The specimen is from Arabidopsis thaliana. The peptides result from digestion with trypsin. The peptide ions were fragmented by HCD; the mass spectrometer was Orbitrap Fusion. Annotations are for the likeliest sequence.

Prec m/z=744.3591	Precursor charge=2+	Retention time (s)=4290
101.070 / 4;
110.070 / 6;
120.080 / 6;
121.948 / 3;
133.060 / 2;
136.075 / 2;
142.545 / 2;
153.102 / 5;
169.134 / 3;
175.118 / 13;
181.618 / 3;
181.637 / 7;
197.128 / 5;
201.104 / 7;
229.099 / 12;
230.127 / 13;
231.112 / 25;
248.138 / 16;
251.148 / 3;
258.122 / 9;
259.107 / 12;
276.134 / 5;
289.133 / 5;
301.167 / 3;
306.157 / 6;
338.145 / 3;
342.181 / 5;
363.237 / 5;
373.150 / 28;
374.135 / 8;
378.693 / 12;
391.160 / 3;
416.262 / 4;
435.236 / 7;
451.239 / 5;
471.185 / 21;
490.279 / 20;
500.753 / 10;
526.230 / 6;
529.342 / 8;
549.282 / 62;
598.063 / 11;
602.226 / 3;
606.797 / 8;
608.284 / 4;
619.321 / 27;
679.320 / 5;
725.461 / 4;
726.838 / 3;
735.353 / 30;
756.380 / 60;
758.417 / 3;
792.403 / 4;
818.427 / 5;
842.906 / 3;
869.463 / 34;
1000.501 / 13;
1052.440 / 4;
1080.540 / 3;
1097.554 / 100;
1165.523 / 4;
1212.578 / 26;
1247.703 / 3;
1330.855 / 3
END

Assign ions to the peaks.
1097.554 is y_9, 549.282 is y_9++, 756.380 is y_6, 869.463 is y_7, 735.353 is prec-H2O++, 373.150 is b_3-H2O, 619.321 is y_5, 1212.578 is y_10, 471.185 is b_4-NH3, 490.279 is y_4, 248.138 is a_2, 175.118 is y_1, 1000.501 is y_8, 378.693 is y_6++, 259.107 is b_2-NH3, 229.099 is internal PM, 500.753 is y_8++, 258.122 is b_2-H2O, 374.135 is b_3-NH3, 606.797 is y_10++, 435.236 is y_7++, 201.104 is internal PM-CO, 110.070 is imm. H, 526.230 is b_9-H2O++, 306.157 is y_2, 120.080 is imm. F, 342.181 is internal PML, 679.320 is internal PMLHEA, 276.134 is b_2, 289.133 is y_2-NH3, 1052.440 is b_9-NH3, 101.070 is a_1, 1165.523 is b_10-NH3, 608.284 is internal PMLHE, 1080.540 is y_9-NH3, 602.226 is b_5-NH3, 391.160 is b_3, 338.145 is internal HEA, 251.148 is internal LH

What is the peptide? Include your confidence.
QFDPMLHEAIMR
Match confidence: very strong